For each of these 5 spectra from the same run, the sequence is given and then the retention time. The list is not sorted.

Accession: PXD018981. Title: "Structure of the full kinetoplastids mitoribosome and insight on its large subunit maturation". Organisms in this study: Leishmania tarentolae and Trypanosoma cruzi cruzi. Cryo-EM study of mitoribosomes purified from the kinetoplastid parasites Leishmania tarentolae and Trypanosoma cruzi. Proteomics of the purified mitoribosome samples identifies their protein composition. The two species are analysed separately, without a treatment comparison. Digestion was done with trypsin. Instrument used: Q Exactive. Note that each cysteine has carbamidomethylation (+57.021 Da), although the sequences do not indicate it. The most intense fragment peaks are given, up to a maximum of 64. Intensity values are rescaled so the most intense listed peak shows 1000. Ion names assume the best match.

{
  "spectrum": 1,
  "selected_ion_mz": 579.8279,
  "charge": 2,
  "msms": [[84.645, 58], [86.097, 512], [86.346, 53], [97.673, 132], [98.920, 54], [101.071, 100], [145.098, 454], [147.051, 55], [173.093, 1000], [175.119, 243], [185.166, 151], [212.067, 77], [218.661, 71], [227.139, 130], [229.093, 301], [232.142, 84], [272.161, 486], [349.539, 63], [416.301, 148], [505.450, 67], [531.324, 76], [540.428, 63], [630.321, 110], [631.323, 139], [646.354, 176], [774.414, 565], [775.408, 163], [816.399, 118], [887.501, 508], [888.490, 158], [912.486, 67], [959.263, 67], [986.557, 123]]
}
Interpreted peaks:
175.119,y1 +R
416.301,y3 +LK
531.324,y4 +D
646.354,y5 +N[Deamidated]
774.414,y6 +Q
887.501,y7 +I
986.557,y8 +V
173.093,b2 +TA
272.161,b3 +V
145.098,a2
86.097,imm(L/I)
101.071,imm(Q)
Proposed sequence: TAVIQN[Deamidated]DLKR
Confidence: 0.99
tR = 49.0 min

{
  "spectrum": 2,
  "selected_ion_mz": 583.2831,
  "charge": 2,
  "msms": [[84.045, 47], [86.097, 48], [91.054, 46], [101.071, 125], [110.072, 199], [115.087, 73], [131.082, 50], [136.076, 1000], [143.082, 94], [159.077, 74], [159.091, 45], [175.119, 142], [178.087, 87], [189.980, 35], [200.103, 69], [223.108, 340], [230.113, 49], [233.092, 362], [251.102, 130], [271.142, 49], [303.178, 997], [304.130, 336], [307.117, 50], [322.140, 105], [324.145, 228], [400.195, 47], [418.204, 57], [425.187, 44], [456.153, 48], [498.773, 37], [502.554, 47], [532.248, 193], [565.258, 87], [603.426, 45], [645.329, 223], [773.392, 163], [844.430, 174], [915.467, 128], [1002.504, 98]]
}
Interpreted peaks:
175.119,y1 +R
303.178,y2 +Q
418.204,y3 +N[Deamidated]
532.248,y4 +N
645.329,y5 +L
773.392,y6 +Q
844.430,y7 +A
915.467,y8 +A
1002.504,y9 +S
251.102,b2 +YS
322.140,b3 +A
400.195,y3-H2O
233.092,b2-H2O
304.130,b3-H2O
223.108,a2
115.087,internal AA-CO
131.082,internal SA-CO
143.082,internal AA
159.077,internal SA
200.103,internal AQ
230.113,internal SAA
271.142,internal AAQ
84.045,imm(Q-NH3)
86.097,imm(L/I)
101.071,imm(Q)
136.076,imm(Y)
Proposed sequence: YSAAQLNN[Deamidated]QR
Confidence: 0.95
tR = 47.2 min

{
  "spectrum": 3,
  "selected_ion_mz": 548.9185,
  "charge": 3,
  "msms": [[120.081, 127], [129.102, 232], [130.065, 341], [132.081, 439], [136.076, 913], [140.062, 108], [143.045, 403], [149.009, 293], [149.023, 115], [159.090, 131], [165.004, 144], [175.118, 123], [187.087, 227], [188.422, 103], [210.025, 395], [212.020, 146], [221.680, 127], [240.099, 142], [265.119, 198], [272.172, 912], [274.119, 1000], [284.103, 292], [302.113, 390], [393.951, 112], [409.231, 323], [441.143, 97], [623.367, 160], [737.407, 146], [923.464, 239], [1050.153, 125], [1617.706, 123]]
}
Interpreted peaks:
175.118,y1 +R
272.172,y2 +P
409.231,y3 +H
623.367,y5 +TL
737.407,y6 +N
923.464,y8 +DA
302.113,b2 +DW
284.103,b2-H2O
274.119,a2
136.076,imm(Y)
159.090,imm(W)
Proposed sequence: DWYEQDANTLHPR
Confidence: 0.99
tR = 87.4 min

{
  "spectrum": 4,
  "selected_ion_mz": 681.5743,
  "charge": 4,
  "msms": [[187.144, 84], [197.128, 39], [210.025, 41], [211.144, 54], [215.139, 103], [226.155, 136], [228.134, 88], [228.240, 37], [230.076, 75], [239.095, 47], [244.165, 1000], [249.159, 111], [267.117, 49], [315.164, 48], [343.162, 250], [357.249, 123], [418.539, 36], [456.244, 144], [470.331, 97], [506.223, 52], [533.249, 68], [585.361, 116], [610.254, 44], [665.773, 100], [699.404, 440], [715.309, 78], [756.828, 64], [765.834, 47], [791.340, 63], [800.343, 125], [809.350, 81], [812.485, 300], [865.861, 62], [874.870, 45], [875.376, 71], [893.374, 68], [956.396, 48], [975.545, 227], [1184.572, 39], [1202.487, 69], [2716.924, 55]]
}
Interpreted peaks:
244.165,y2 +PK
357.249,y3 +L
470.331,y4 +L
585.361,y5 +D
699.404,y6 +N
812.485,y7 +L
975.545,y8 +Y
533.249,b5
893.374,b9
1202.487,b12 +N[Deamidated]GH
665.773,b13++ +Q
715.309,b14++ +V
765.834,b15++ +T
809.350,b16++ +S
874.870,b17++ +M
956.396,b18++ +Y
226.155,y2-H2O
756.828,b15-H2O++
800.343,b16-H2O++
865.861,b17-H2O++
211.144,internal LP
228.134,internal QV
230.076,internal ND
343.162,internal LND
456.244,internal LNDL
506.223,internal YLND
875.376,b17++ M+1
Proposed sequence: GFRGDGSTDN[Deamidated]GHQVTSMYLNDLLPK
Confidence: 0.90
tR = 124.0 min

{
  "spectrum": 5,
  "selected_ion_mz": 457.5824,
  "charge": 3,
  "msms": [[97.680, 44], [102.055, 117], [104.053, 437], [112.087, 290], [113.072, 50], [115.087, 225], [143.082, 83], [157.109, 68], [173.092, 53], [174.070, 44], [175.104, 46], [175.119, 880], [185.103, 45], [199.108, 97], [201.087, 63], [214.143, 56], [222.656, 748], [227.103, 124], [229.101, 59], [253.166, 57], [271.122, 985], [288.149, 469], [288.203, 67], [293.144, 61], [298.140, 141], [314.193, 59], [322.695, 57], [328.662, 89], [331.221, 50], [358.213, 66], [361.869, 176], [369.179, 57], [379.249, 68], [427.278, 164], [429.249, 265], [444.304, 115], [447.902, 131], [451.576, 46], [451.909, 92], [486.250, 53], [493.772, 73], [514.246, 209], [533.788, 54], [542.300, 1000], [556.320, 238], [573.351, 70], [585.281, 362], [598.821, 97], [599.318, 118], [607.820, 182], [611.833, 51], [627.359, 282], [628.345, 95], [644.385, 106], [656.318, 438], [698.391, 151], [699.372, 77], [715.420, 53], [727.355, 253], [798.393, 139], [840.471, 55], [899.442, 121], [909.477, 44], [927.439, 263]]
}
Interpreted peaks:
175.119,y1 +R
331.221,y2 +R
444.304,y3 +L
222.656,y3++
573.351,y4 +E
644.385,y5 +A
322.695,y5++
715.420,y6 +A
358.213,y6++
429.249,y8++ +AA
493.772,y9++ +E
542.300,y10++ +P
361.869,y10+++
288.149,b2 +MR
514.246,b4 +PE
585.281,b5 +A
293.144,b5++
656.318,b6 +A
328.662,b6++
727.355,b7 +A
798.393,b8 +A
927.439,b9 +E
157.109,y1-H2O
314.193,y2-NH3
427.278,y3-NH3
214.143,y3-NH3++
556.320,y4-NH3
627.359,y5-NH3
698.391,y6-NH3
840.471,y8-NH3
533.788,y10-NH3++
611.833,y11-NH3++
271.122,b2-NH3
486.250,a4
899.442,a9
451.576,p-H2O+++
451.909,p-NH3+++
115.087,internal AA-CO
143.082,internal AA
173.092,internal EA-CO
199.108,internal PE-CO
201.087,internal EA
227.103,internal PE
298.140,internal PEA
369.179,internal PEAA
102.055,imm(E)
104.053,imm(M)
112.087,imm(R-NH3)
Proposed sequence: MRPEAAAAELRR
Confidence: 0.99
tR = 52.8 min